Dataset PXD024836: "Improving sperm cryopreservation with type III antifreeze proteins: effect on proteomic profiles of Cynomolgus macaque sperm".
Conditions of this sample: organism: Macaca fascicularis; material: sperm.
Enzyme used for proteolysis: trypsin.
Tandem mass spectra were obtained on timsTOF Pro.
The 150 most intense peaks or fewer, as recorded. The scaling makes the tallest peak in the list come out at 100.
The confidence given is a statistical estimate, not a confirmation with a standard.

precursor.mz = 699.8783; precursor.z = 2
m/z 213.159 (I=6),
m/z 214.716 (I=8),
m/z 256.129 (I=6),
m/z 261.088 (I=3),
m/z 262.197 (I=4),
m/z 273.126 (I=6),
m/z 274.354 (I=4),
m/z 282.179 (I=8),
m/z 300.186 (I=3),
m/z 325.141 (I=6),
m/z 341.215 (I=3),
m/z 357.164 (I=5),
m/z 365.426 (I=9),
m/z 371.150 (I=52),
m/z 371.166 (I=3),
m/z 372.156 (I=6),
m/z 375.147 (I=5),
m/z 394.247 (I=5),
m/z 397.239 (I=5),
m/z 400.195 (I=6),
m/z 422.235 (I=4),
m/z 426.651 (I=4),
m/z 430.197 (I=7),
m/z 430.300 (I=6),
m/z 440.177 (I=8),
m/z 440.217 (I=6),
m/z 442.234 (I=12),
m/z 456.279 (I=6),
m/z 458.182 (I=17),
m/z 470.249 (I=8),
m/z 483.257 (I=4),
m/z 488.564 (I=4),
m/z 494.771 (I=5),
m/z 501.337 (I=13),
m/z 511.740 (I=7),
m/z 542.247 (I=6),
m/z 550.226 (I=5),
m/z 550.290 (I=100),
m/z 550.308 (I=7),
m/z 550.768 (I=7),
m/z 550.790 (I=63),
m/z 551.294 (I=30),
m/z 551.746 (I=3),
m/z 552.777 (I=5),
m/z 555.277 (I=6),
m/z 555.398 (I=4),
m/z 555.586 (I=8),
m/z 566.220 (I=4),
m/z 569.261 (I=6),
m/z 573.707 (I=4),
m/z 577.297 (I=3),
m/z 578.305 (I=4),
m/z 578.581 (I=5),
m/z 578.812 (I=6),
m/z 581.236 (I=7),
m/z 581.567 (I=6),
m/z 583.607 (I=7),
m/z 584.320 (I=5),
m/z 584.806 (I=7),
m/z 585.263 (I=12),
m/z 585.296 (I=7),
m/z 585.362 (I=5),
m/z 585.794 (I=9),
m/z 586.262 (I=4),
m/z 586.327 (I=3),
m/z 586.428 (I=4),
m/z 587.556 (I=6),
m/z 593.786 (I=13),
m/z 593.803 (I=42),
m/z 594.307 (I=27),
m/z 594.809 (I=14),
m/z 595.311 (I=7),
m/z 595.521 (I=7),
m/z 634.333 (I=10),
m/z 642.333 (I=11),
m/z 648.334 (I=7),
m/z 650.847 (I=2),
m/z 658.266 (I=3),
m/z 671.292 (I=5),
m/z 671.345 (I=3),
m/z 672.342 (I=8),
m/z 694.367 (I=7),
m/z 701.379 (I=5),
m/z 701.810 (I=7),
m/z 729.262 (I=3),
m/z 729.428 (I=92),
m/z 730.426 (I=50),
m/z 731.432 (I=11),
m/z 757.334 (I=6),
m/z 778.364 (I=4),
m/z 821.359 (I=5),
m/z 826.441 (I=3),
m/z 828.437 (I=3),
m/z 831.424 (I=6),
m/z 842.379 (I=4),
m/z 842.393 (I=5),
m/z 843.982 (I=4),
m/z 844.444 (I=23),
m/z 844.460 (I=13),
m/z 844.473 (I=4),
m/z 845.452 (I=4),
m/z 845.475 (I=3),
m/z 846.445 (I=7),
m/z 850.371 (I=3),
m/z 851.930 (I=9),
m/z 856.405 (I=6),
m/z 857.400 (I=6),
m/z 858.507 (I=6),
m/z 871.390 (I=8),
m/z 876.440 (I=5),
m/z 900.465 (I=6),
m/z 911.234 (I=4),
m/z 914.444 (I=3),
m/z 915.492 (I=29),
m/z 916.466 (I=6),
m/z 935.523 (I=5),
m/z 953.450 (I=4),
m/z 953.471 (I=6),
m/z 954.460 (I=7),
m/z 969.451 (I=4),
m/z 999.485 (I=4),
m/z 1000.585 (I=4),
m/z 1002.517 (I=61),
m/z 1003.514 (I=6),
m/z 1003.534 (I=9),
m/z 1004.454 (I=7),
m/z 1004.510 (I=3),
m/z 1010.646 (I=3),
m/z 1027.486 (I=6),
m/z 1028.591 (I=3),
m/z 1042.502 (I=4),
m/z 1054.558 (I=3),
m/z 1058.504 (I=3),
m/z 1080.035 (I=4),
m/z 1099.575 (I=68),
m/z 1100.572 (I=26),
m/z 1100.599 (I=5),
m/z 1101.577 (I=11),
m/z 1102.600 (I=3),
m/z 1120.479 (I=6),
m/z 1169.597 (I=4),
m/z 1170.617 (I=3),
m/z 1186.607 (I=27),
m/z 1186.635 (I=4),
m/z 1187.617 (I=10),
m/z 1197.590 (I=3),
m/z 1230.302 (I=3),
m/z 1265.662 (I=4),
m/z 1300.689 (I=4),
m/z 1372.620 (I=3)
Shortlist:
  VLSPEDGKADIVR, probability 0.85
Molecular formula: C60H103N17O21 | Precursor mass error: -6.7 ppm | Matched intensity: 37% | Bonds covered: 4 of 12 | Neutral mass: 1397.742 Da
Peak annotations: 1002.517: y9; 1099.575: y10; 550.290: y10++; 1186.607: y11; 593.803: y11++; 213.159: b2; 300.186: b3; 397.239: b4; 826.441: b8; 1169.597: y11-NH3; 584.806: y11-H2O++; 585.296: y11-NH3++; 282.179: b3-H2O; 550.790: y10++ 13C; 551.294: y10++ 13C2; 585.794: y11-NH3++ 13C; 594.307: y11++ 13C; 594.809: y11++ 13C2; 595.311: y11++ 13C3; 1003.514: y9 13C; 1004.510: y9 13C2; 1100.572: y10 13C; 1101.577: y10 13C2; 1187.617: y11 13C